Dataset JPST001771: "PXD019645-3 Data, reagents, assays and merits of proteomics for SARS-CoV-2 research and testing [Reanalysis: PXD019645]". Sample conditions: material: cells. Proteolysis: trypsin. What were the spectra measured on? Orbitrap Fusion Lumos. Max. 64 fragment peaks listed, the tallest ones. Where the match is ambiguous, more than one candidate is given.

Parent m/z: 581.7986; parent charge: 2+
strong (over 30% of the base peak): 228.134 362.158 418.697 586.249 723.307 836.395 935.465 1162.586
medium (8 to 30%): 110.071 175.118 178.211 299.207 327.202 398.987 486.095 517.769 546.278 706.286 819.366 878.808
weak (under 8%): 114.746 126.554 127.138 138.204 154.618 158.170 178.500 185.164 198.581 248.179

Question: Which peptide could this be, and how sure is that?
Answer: AGVVIHC[+57.0215]NHR
Match confidence: high

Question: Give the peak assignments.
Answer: 110.071 Imm-H | 175.118 y1 | 228.134 b3 | 299.207 a4 | 327.202 b4 | 362.158 y5²⁺ | 418.697 y6²⁺ | 517.769 y8²⁺ | 546.278 y9²⁺ | 586.249 y4 | 706.286 y5-NH3 | 723.307 y5 | 819.366 y6-NH3 | 836.395 y6 | 935.465 y7 | 1162.586 precursor

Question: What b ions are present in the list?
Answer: b3 and b4.

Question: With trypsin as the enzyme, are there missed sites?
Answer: The peptide contains none.

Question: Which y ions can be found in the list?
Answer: y1, y4, y5, y6, y7, y8 and y9.